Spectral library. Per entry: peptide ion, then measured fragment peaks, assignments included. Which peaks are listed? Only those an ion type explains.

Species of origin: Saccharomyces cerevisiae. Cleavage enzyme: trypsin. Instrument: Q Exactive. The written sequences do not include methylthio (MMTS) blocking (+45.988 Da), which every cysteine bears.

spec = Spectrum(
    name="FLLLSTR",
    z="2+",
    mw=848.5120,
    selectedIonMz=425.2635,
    mz=[86.097,120.081,589.365,233.164,476.281,261.159,175.119,363.199,199.180,702.448,346.169,227.175,276.167,259.140,374.246],
    rel=[100.0,82.3,66.3,58.1,32.8,21.9,14.5,11.9,9.6,7.8,5.7,4.8,1.8,1.8,1.7],
    annotation=["Imm-L/I","Imm-F","y5","a2","y4","b2","y1","y3","int. LL-CO","y6","y3-NH3","int. LL","y2","y2-NH3","b3"]
)
Confidence: confident

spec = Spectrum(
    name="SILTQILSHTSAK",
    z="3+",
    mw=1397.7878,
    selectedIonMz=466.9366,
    mz=[173.128,743.406,201.123,856.487,630.320,230.112,129.102,325.187,343.198,187.144,147.113,215.138,110.071,101.071,130.086,406.226,483.773,305.181,197.128,984.553],
    rel=[100.0,23.0,20.8,20.8,17.0,13.8,12.1,10.1,9.9,9.6,8.1,7.5,7.1,6.7,4.1,3.7,3.7,3.7,3.5,3.3],
    annotation=["a2","y7","b2","y8","y6","int. TQ","y1-H2O","int. LTQ-H2O","int. LTQ","int. LT-CO","y1","int. LT","Imm-H","Imm-Q","y1-NH3","y4","y9-H2O(2+)","y3","int. LT-H2O","y9"]
)
Confidence: confident

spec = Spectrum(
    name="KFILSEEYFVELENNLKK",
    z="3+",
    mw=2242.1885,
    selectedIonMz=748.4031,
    mz=[987.547,1010.517,1157.582,858.499,1086.615,847.456,745.416,984.503,1233.685,616.376,502.335],
    rel=[100.0,79.0,70.0,68.3,56.3,52.5,48.7,30.2,29.5,27.1,23.5],
    annotation=["y8","b8","b9","y7","y9","b7","y6","y16(2+)","y10","y5","b4"]
)
Confidence: confident

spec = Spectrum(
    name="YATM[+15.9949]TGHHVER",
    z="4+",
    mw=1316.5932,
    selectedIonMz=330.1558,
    mz=[136.076,540.289,110.072,175.119,403.231,270.648,409.204,145.097,418.211,207.113,339.177,367.689,491.728,304.161,173.092,262.138,482.721,195.089,459.729,235.108,286.152,734.367,278.125,835.415,112.087,296.134],
    rel=[100.0,29.8,25.5,21.7,16.5,14.1,11.8,10.7,10.3,10.3,9.3,9.1,8.7,8.6,6.2,5.2,5.2,5.1,4.8,4.6,4.3,3.7,3.4,3.3,3.1,2.6],
    annotation=["Imm-Y","y4","Imm-H","y1","y3","y4(2+)","y7-H2O(2+)","int. AT-CO","y7(2+)","a2","y5(2+)","y6(2+)","y8(2+)","y2","int. AT","y4-NH3(2+)","y8-H2O(2+)","int. GH","y8-CH4SO(2+)","b2","y2-H2O","y6","int. TGH-H2O","y7","Imm-R-NH3","int. TGH"]
)
Confidence: confident

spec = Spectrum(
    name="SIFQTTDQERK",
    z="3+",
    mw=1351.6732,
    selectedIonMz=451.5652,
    mz=[173.128,120.080,877.431,129.102,201.122,276.132,147.112,560.316,776.383,494.737,102.055,130.086,675.337,303.212,577.286,576.783,494.241,439.221,567.778,377.178,101.071,859.419],
    rel=[100.0,64.2,34.2,30.3,19.7,17.5,15.5,11.9,11.4,11.3,10.2,8.5,8.4,6.7,6.3,5.5,4.4,4.2,3.9,3.8,3.6,2.2],
    annotation=["a2","Imm-F","y7","y1-H2O","b2","int. FQ","y1","y4","y6","y8-NH3(2+)","Imm-E","y1-NH3","y5","y2","y9(2+)+i","y9(2+)","y8-H2O(2+)","y7(2+)","y9-H2O(2+)","int. FQT","Imm-Q","y7-H2O"]
)
Confidence: confident